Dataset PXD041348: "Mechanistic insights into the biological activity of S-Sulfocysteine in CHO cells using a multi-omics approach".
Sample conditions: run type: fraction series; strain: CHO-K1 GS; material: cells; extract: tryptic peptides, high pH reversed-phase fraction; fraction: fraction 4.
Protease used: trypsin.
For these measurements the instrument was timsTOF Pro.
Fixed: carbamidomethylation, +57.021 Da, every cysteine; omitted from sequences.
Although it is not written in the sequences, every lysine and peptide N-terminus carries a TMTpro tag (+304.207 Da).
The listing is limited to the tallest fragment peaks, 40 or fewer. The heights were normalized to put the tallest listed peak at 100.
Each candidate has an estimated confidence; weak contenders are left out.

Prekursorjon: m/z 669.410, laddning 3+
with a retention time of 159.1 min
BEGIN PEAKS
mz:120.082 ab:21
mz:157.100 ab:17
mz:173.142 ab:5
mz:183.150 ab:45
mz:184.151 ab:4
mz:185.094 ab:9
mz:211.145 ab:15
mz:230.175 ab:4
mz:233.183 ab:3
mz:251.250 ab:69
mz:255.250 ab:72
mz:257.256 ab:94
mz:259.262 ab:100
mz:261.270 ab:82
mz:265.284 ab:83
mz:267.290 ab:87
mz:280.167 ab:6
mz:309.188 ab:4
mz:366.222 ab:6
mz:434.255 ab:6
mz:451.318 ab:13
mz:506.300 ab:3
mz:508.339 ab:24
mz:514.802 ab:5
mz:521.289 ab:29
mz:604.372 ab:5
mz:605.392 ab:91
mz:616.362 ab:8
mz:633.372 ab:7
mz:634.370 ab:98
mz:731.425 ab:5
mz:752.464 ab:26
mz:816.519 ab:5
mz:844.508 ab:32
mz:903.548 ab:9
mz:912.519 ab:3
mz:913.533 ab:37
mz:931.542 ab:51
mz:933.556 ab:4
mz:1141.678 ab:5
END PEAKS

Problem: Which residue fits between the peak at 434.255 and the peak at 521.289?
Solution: Delta = 87.034; match: serine (S) (residue mass 87.032).

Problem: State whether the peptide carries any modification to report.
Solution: Nope.

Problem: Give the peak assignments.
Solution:
  120.082 Imm-F
  434.255 b1
  451.318 y1
  508.339 y2
  521.289 b2
  605.392 y3
  616.362 b3-H2O
  634.370 b3
  731.425 b4
  752.464 y4
  816.519 a5
  844.508 b5
  903.548 a6
  913.533 b6-H2O
  931.542 b6
  1141.678 b8

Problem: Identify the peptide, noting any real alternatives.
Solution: ESLPLSPLLFPGK
How sure: almost certain